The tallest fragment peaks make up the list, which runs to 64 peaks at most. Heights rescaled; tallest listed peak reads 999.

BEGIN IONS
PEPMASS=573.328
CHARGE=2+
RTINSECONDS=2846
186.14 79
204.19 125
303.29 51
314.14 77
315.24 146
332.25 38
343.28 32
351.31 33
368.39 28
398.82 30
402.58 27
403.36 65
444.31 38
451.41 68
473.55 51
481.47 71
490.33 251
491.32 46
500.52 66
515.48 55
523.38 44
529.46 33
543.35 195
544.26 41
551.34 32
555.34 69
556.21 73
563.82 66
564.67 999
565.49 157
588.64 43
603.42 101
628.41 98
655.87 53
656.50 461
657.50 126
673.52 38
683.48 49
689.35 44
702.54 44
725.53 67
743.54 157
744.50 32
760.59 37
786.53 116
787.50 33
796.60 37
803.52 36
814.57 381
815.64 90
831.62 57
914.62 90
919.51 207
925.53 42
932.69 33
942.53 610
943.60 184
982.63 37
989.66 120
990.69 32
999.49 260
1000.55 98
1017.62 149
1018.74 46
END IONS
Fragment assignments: 204.19 is y2, 332.25 is y3, 403.36 is y4, 490.33 is y5, 603.42 is y6, 702.54 is y7, 803.52 is y8, 989.66 is y9, 343.28 is b2, 444.31 is b3, 543.35 is b4, 656.50 is b5, 743.54 is b6, 814.57 is b7, 942.53 is b8, 999.49 is b9, 186.14 is y2-H2O, 725.53 is b6-H2O, 796.60 is b7-H2O, 925.53 is b8-NH3, 982.63 is b9-NH3, 914.62 is a8, 315.24 is a2 or y3-NH3, 786.53 is y8-NH3 or a7, 564.67 is parent-H2O(2+), 491.32 is y5 isotope, 544.26 is b4 isotope, 657.50 is b5 isotope, 744.50 is b6 isotope, 815.64 is b7 isotope, 943.60 is b8 isotope, 990.69 is y9 isotope, 1000.55 is b9 isotope
Call: RWTVISAQGK - near certain
Molecular formula: C51H84N16O14; Bond coverage: 9 of 9; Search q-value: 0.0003; Residues whose order the peaks leave open: none

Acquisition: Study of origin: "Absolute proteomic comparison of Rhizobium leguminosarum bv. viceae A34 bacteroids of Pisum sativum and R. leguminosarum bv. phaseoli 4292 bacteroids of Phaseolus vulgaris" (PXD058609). Bacteroid proteomes of near isogenic Rhizobium leguminosarum strains were compared between pea nodules (bv. viciae A34) and common bean nodules (bv. phaseoli 4292). Absolute protein abundance was measured with a Hi3 spike-in standard, using three biological replicates each run three times. Experimental condition: material: root nodule bacteroids. The proteins had been digested by trypsin. Measured on LTQ Orbitrap (CID). Fragment tolerance: 0.5 m/z.